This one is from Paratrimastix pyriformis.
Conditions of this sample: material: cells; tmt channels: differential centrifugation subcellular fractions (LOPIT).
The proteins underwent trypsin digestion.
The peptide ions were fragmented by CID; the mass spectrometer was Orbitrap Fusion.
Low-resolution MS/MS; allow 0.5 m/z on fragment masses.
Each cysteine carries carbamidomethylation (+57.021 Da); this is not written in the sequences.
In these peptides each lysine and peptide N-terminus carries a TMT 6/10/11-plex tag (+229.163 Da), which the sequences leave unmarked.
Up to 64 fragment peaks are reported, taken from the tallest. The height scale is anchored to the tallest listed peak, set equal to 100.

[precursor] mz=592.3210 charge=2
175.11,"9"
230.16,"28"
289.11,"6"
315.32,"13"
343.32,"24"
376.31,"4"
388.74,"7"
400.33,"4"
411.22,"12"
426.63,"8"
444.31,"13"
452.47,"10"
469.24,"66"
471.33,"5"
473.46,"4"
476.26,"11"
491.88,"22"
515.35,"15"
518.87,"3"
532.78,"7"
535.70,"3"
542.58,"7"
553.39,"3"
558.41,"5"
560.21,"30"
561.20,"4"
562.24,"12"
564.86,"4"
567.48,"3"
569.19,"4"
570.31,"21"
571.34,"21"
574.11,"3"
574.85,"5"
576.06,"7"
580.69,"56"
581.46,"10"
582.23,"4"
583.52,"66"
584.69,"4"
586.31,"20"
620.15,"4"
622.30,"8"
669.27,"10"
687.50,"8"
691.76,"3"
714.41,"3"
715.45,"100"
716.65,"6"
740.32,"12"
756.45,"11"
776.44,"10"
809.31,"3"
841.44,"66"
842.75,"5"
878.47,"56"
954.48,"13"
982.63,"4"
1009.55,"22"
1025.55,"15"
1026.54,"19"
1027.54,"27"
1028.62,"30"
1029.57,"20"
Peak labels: 175.11 (y1), 469.24 (y3), 669.27 (y5), 740.32 (y6), 841.44 (y7), 343.32 (b1), 444.31 (b2), 515.35 (b3), 586.31 (b4), 715.45 (b5), 878.47 (b6), 1009.55 (b7), 289.11 (y2-NH3), 315.32 (a1), 558.41 (a4), 583.52 (precursor-H2O(2+)), 716.65 (b5 13C)
Peptide candidates:
1) ITAAEYMR (prob. 99%)
Modifications: only the fixed ones; Elemental formula: C49[13C]4H87N12[15N]O15S; Calculated monoisotopic mass: 1182.6270 Da; Precursor mass error: +0.4 ppm; Explained intensity: 50%; Backbone bonds with an ion: 7 of 7; Order not shown by the fragments: none